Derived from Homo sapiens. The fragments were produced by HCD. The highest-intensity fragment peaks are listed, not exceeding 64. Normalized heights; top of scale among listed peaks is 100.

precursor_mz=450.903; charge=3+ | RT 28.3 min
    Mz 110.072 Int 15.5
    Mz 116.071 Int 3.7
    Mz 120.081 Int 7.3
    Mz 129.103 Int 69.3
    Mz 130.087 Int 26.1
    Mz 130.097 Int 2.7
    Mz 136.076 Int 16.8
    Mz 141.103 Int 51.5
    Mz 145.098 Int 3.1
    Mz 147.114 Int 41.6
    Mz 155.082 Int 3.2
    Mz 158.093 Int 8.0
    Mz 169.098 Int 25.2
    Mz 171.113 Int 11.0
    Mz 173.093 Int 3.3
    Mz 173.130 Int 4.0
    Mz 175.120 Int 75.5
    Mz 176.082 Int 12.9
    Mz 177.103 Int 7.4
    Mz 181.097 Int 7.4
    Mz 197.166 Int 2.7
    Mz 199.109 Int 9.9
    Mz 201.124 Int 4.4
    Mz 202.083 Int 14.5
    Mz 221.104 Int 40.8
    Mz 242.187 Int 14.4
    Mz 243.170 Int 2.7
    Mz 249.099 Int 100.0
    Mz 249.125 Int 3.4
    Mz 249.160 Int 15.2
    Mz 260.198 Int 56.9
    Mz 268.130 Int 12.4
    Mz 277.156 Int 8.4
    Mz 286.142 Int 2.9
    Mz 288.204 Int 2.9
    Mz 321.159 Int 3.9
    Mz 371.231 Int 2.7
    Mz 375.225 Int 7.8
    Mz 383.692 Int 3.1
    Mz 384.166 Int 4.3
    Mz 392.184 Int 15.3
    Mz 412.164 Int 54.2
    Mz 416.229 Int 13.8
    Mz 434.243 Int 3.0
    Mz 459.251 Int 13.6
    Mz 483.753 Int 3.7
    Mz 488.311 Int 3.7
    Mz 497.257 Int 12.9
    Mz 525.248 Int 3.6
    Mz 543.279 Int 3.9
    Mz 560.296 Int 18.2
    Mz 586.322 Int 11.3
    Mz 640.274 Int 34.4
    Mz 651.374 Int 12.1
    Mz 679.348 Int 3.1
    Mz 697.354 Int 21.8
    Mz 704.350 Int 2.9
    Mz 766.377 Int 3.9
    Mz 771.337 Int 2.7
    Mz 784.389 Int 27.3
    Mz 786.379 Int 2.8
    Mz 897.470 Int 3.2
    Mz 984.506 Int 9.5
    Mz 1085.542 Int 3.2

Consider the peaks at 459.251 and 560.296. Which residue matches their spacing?
A residue mass of 101.048, that of threonine (T), matches the observed gap of 101.045.

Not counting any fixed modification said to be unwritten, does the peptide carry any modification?
No, none.

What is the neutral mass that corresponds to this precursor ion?
1349.687 Da, i.e. (m/z − 1.00728) × 3.

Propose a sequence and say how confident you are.
1) PAPTSLSHTFHR - confident

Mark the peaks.
110.07 is imm. H, 120.08 is imm. F, 141.10 is a2, 158.09 is y1-NH3, 169.10 is b2, 175.12 is y1, 268.13 is int PTS-H2O, 286.14 is int PTS, 383.69 is y6-H2O(2+), 459.25 is y3, 483.75 is y8-H2O(2+), 543.28 is y9(2+), 560.30 is y4, 679.35 is y5-H2O, 697.35 is y5, 766.38 is y6-H2O, 784.39 is y6, 897.47 is y7, 984.51 is y8, 1085.54 is y9

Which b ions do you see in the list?
b2.